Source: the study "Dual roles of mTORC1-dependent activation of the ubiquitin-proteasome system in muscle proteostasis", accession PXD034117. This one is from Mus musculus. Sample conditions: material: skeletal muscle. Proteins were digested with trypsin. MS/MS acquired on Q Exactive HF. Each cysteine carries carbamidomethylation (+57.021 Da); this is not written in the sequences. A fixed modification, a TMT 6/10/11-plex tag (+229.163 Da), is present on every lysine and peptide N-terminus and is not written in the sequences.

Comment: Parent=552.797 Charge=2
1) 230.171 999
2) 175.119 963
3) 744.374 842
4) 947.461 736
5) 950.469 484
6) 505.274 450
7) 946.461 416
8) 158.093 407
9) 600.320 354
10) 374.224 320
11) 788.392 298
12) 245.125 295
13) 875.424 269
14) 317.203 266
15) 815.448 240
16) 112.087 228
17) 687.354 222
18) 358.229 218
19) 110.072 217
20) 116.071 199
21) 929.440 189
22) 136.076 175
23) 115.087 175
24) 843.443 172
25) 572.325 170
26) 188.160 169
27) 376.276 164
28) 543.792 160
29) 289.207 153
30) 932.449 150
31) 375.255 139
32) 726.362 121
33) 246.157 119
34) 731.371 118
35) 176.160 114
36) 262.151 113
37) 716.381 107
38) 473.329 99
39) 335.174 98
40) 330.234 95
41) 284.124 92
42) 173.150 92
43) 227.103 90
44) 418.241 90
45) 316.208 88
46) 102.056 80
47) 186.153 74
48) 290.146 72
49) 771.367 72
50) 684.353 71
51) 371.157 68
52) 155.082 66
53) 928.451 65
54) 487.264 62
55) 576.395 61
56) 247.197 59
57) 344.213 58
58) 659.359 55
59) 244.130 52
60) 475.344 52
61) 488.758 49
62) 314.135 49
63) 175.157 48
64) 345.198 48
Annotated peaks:
* 175.119 = y1 +R
* 262.151 = y2 +S
* 418.241 = y4 +GV
* 505.274 = y5 +S
* 731.371 = y7 +PE
* 788.392 = y8 +G
* 317.203 = b1 +S
* 374.224 = b2 +G
* 600.320 = b4 +PE
* 687.354 = b5 +S
* 744.374 = b6 +G
* 843.443 = b7 +V
* 158.093 = y1-17
* 245.125 = y2-17
* 487.264 = y5-18
* 771.367 = y8-17
* 726.362 = b6-18
* 289.207 = a1
* 572.325 = a4
* 659.359 = a5
* 716.381 = a6
* 815.448 = a7
* 543.792 = precursor-18^2+
* 155.082 = int(GP)
* 227.103 = int(PE)
* 244.130 = int(SGV)
* 284.124 = int(GPE)
* 314.135 = int(PES)
* 371.157 = int(GPES)
* 102.056 = E immonium
* 112.087 = R-17 immonium
* 230.171 = whole tag
Possible identities:
- SGPESGVSR, probability 99%
Mods: only the fixed ones | Molecular formula: C42[13C]4H78N13[15N]O17 | Bond coverage: 7 of 8 | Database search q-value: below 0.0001 | Protein match: Zinc finger protein castor homolog 1 (Casz1, Q9CWL2) | Position in protein: 67-75 | Neutral mass: 1103.579 Da